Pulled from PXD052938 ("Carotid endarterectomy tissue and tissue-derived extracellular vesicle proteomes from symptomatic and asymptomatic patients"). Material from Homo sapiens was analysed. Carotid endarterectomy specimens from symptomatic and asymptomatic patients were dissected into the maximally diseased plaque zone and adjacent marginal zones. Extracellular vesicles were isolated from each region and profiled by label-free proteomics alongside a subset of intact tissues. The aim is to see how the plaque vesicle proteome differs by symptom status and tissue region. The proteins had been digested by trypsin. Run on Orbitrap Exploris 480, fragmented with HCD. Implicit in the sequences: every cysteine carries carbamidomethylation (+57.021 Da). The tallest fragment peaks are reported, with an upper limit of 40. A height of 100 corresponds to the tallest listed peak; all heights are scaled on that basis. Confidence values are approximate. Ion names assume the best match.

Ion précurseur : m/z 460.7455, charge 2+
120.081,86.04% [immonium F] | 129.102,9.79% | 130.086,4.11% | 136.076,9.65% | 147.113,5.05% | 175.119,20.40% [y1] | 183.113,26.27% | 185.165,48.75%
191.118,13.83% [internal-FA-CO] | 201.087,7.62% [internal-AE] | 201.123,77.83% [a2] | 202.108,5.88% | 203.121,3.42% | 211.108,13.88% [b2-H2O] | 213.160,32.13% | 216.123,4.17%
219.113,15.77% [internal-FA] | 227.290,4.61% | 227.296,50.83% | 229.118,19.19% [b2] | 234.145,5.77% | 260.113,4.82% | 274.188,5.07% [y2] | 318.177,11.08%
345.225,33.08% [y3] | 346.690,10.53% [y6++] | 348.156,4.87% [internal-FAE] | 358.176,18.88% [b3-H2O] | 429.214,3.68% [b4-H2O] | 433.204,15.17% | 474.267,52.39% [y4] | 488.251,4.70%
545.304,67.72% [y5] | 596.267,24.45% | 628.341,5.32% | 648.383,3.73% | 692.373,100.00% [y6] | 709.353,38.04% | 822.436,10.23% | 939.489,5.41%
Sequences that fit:
1) EVFAEAVR - high
PTMs: none | Elemental formula: C41H65N11O13 | Mass error: +0.1 ppm | Share of listed intensity explained: 62% | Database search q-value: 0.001 | Precursor neutral mass: 919.476 Da | Order taken from the database: E1-V2